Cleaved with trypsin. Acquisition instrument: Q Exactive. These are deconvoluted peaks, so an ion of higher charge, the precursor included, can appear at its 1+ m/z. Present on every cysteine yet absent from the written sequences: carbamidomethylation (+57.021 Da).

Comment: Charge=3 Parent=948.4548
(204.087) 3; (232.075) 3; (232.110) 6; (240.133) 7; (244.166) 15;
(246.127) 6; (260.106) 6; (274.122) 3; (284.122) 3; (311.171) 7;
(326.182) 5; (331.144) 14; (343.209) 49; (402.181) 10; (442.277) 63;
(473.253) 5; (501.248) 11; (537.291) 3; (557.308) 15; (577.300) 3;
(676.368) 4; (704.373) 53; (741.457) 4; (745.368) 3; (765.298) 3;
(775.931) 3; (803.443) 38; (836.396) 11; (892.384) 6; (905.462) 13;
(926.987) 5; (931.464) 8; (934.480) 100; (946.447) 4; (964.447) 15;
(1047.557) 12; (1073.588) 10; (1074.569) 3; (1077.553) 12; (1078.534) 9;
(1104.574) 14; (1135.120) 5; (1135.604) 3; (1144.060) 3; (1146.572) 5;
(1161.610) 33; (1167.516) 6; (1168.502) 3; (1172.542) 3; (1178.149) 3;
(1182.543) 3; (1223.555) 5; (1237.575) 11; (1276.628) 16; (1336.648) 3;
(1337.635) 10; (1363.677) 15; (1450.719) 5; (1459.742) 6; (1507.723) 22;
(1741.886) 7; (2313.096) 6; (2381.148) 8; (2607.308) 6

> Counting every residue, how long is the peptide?
Its length is 27 residues.

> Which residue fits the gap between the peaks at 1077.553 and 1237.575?
The gap is 160.022, which matches cysteine (C) with carbamidomethylation, residue mass 160.031.

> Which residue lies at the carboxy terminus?
Arginine (R)

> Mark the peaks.
343.209 = y3+ +PAR | 442.277 = y4+ +V | 557.308 = y5+ +D | 704.373 = y6+ +F | 803.443 = y7+ +V | 934.480 = y8+ +M | 1047.557 = y9+ +I | 1104.574 = y10+ +G | 1161.610 = y11+ +G | 1276.628 = y12+ +D | 1363.677 = y13+ +S | 1450.719 = y14+ +S | 1507.723 = y15+ +G | 331.144 = b3+ +GIC | 402.181 = b4+ +A | 501.248 = b5+ +V | 964.447 = b9+ | 1077.553 = b10+ +I | 1237.575 = b11+ +C | 1336.648 = b12+ +V | 326.182 = y3-NH3+ | 745.368 = y15-H2O++ | 931.464 = y18-H2O++ | 946.447 = b9-H2O+ | 473.253 = a5+ | 232.075 = internal-CA | 232.110 = internal-CV-CO | 246.127 = internal-IC-CO | 260.106 = internal-CV | 274.122 = internal-IC

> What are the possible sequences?
GICAVGDKYICVGSSDGGIMVFDVPAR
How sure: 0.99

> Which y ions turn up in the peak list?
y3, y4, y5, y6, y7, y8, y9, y10, y11, y12, y13, y14 and y15.

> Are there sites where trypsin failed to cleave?
The sequence shows 1: after K8.

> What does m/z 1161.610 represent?
m/z 1161.610 is due to y11+, that is, the last 11 residues (GGIMVFDVPAR), charge 1+.